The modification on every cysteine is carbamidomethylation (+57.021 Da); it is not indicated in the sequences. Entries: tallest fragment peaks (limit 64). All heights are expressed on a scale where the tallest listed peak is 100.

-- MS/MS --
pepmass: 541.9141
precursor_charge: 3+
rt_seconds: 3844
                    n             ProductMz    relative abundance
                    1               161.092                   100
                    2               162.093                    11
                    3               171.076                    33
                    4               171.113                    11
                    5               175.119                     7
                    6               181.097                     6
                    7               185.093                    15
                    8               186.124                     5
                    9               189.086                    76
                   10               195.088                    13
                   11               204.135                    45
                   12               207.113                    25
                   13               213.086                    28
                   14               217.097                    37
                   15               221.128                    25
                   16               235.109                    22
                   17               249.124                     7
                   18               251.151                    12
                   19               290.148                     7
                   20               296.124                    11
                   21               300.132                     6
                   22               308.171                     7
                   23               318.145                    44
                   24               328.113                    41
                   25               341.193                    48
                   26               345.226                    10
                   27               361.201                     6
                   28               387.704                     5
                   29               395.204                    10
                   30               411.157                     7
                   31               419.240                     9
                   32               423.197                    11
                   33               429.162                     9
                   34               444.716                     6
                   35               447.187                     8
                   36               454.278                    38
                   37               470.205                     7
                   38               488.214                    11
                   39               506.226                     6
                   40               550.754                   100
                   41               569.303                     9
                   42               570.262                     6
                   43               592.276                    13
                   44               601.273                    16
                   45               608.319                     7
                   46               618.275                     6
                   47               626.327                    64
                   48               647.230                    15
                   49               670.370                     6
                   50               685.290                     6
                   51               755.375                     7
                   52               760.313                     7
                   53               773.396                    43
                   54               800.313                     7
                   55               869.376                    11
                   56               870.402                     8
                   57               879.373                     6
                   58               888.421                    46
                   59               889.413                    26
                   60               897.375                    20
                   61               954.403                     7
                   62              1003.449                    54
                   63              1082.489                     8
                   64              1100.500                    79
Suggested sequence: STFSTPDDFGDLHGK (high)
PTMs: none
Elemental formula: C71H102N18O26
Mass error: -0.5 ppm
Bond coverage: 11 of 14
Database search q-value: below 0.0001
Taxon: Cupriavidus metallidurans
Observed mass: 1622.720 Da
Identified fragments: a2 = 161.092, a2 isotope = 162.093, b2-H2O = 171.076, internal-PD-CO = 185.093, y2-H2O = 186.124, b2 = 189.086, internal-HG = 195.088, y2 = 204.135, internal-FS-CO = 207.113, internal-PD = 213.086, internal-FS-H2O = 217.097, internal-TF-CO = 221.128, internal-FS = 235.109, internal-TF = 249.124, internal-LH = 251.151, internal-LHG = 308.171, b3-H2O = 318.145, internal-PDD = 328.113, y3 = 341.193, internal-GDLH = 423.197, internal-TPDD = 429.162, y8++ = 444.716, y4 = 454.278, b5-H2O = 506.226, y10++ = 550.754, y5 = 569.303, y11-H2O++ = 592.276, y11++ = 601.273, y6-H2O = 608.319, y6 = 626.327, internal-PDDFGD = 647.230, y7 = 773.396, y8 = 888.421, y9 = 1003.449, y10-H2O = 1082.489, y10 = 1100.500

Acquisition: Sample source (organism): Cupriavidus metallidurans CH34. Recorded for this sample: medium: Tris-buffered mineral salt medium with sodium gluconate. The peptides come from proteins digested with trypsin. Instrument = Orbitrap Exploris 480; fragmentation = HCD.